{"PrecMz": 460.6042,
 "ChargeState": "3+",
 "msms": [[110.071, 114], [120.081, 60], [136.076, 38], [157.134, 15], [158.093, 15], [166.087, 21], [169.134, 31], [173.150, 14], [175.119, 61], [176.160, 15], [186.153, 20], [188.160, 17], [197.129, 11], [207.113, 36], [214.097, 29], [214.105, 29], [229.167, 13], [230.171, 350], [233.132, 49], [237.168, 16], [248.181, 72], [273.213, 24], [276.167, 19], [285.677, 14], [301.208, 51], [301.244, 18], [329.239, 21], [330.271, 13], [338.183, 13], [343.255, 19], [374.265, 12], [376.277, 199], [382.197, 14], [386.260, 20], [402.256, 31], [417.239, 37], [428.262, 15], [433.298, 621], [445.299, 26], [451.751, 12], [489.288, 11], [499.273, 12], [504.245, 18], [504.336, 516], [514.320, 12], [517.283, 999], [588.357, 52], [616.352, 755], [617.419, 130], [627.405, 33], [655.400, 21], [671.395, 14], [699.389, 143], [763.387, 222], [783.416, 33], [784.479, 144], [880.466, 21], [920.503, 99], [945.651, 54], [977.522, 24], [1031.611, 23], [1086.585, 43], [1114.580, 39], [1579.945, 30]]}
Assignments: [(230.171, "cleaved tag"), (273.213, "a1"), (301.208, "b1"), (374.265, "a2"), (376.277, "y1"), (402.256, "b2"), (433.298, "y2"), (489.288, "a3"), (499.273, "b3-18"), (504.336, "y3"), (517.283, "b3"), (588.357, "a4"), (616.352, "b4"), (617.419, "y4"), (699.389, "b5-64"), (763.387, "b5")]
Call: [TMT6plex]-ATDVM[Oxidation]IAGK[TMT6plex] (0.99)
Modified residues: a TMT 6/10/11-plex tag on the N-terminus, oxidation on M5 and a TMT 6/10/11-plex tag on K9
Monoisotopic mass: 1378.7896 Da
Mass error: +0.9 ppm
Matched intensity: 73%
Bond coverage: 8 of 8
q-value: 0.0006
Protein match: Adenosylhomocysteinase (AHCY, P23526)
Protein's organism: Homo sapiens
Neutral mass: 1378.791 Da

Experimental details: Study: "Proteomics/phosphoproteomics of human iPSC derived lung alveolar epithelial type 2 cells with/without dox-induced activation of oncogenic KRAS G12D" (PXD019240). The origin of the sample is Homo sapiens. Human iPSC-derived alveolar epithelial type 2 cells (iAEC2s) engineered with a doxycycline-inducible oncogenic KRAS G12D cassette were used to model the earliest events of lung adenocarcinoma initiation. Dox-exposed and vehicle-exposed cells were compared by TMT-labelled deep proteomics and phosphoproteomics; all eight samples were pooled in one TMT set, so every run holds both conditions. Experimental condition: strain: iPSC line with NKX2-1 GFP and SFTPC tdTomato reporters; material: iPSC-derived alveolar epithelial type 2 cells; genotype: doxycycline-inducible KRAS G12D in AAVS1; extract: whole proteome; tmt mix: doxycycline vs vehicle. For digestion, trypsin was used. Measured on Q Exactive HF-X. The peak lists were processed by MaxQuant, which moves fragments of known charge to their 1+ m/z.